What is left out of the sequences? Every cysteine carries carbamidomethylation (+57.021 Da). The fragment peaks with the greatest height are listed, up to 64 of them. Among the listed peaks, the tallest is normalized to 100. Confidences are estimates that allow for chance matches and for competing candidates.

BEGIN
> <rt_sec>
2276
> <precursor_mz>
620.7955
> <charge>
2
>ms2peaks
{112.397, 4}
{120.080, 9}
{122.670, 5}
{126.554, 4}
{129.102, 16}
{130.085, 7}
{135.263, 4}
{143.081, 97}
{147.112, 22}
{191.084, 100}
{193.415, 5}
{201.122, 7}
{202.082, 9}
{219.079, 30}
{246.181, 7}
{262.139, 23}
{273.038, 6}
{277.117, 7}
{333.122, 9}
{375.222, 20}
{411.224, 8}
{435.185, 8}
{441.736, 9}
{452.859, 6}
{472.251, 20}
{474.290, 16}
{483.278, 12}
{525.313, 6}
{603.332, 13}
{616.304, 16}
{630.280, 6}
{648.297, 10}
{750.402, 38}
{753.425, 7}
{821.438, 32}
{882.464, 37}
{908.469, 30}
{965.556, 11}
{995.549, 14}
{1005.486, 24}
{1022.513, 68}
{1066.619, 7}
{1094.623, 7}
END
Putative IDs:
1. SMNSAFEVLDK	99%
Formula: C53H85N13O19S
Theoretical neutral mass: 1239.5805 Da
Explained intensity: 61%
Bonds covered: 9 of 10
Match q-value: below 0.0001
From protein: Polysaccharide biosynthesis protein CapD (Fjoh_0328, A5FN62)
Position in protein: 603-613
Species: Flavobacterium johnsoniae
Measured neutral mass: 1239.576 Da
Stretches of unproven order: S1-M2
Identified fragments: y1 = 147.112 | y2 = 262.139 | y3 = 375.222 | y4 = 474.290 | y5 = 603.332 | y6 = 750.402 | y7 = 821.438 | y7²⁺ = 411.224 | y8 = 908.469 | y9 = 1022.513 | b2 = 219.079 | b3 = 333.122 | y1-H2O = 129.102 | y1-NH3 = 130.085 | y9-NH3 = 1005.486 | a2 = 191.084 | int(NS) = 202.082 | int(FE) = 277.117 | int(SAFE) = 435.185 | imm F = 120.080
Probable second peptide in the scan: RLSDPLAELVK/2 at m/z 620.86, with y2 = 246.181 | b4 = 472.251 | b7 = 753.425 | b8 = 882.464 | b9 = 995.549 | b10 = 1094.623

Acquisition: Source species: Flavobacterium johnsoniae UW101. Experimental condition: strain: UW101; extract: SDS-PAGE gel bands, trypsin digest. Proteolytic enzyme: trypsin. Spectra from Orbitrap Fusion Lumos.